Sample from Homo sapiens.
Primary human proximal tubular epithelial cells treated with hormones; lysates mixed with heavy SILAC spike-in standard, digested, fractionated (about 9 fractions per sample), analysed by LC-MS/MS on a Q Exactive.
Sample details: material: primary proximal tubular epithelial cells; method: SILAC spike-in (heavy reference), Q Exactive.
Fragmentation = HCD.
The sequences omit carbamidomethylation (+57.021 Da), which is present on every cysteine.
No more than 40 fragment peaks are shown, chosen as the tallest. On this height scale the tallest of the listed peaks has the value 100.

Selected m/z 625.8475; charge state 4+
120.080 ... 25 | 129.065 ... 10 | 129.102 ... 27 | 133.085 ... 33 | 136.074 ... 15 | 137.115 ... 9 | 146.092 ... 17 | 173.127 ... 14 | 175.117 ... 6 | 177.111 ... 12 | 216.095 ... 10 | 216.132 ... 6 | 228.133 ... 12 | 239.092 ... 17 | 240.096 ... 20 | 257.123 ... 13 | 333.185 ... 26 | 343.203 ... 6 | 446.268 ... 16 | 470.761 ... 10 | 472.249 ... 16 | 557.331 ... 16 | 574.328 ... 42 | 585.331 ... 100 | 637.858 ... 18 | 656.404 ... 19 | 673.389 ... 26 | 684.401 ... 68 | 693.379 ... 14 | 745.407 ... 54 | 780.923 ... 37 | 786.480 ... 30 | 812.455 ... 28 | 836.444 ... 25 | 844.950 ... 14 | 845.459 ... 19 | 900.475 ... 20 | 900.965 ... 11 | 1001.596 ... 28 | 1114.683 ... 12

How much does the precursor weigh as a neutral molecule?
2499.361 Da, where the mass equals 4 times (m/z − 1.00728).

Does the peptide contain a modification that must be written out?
No, nothing to report.

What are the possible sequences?
1. SRDLLVQQASQCLSKLVQIASR	99%

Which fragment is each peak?
- 175.117: y1+
- 216.095: internal SQ
- 216.132: internal SK
- 228.133: internal VQ
- 257.123: internal QQ
- 333.185: y3+
- 446.268: y4+
- 470.761: b8++
- 472.249: b4+
- 557.331: a5+
- 574.328: y5+
- 585.331: b5+
- 637.858: y11++
- 656.404: a6+
- 673.389: y6+
- 684.401: b6+
- 693.379: y12-NH3++
- 745.407: y13++
- 780.923: y14++
- 786.480: y7+
- 812.455: b7+
- 836.444: y15-NH3++
- 844.950: y15++
- 900.475: y16-NH3++
- 1001.596: y9+
- 1114.683: y10+

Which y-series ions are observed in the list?
y1, y3, y4, y5, y6, y7, y9, y10, y11, y13, y14 and y15.

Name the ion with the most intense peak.
Assignment for m/z 585.331: b5+, i.e. the first 5 residues (SRDLL), charge 1+.